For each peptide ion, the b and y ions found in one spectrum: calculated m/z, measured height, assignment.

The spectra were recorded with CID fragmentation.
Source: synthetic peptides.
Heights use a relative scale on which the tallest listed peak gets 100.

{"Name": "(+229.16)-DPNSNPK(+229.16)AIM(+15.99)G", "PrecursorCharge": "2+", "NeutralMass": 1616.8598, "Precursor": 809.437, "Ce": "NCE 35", "data": [[345.197, 82, "b1"], [606.343, 27, "b7 2+"], [641.861, 82, "b8 2+"], [698.403, 100, "b9 2+"], [757.368, 36, "b5"], [771.921, 27, "b10 2+"], [861.507, 27, "y6"], [1273.677, 55, "y10"]]}

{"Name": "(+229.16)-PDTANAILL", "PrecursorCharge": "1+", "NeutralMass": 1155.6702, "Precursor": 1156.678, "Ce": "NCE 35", "data": [[442.250, 13, "b2"], [543.298, 3, "b3"], [614.335, 7, "b4"], [728.378, 19, "b5"], [799.415, 57, "b6"], [912.499, 100, "b7"], [1025.583, 86, "b8"]]}

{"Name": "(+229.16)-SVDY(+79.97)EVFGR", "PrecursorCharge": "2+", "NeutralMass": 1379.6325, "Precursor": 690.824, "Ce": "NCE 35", "data": [[232.140, 10, "y2"], [317.202, 10, "b1"], [379.209, 17, "y3"], [416.271, 10, "b2"], [478.277, 29, "y4"], [531.298, 100, "b3"], [532.726, 18, "y8 2+"], [607.320, 4, "y5"], [774.327, 5, "b4"], [850.349, 90, "y6"], [903.370, 37, "b5"], [965.376, 17, "y7"], [1002.438, 37, "b6"], [1064.445, 15, "y8"], [1149.507, 27, "b7"], [1206.528, 17, "b8"]]}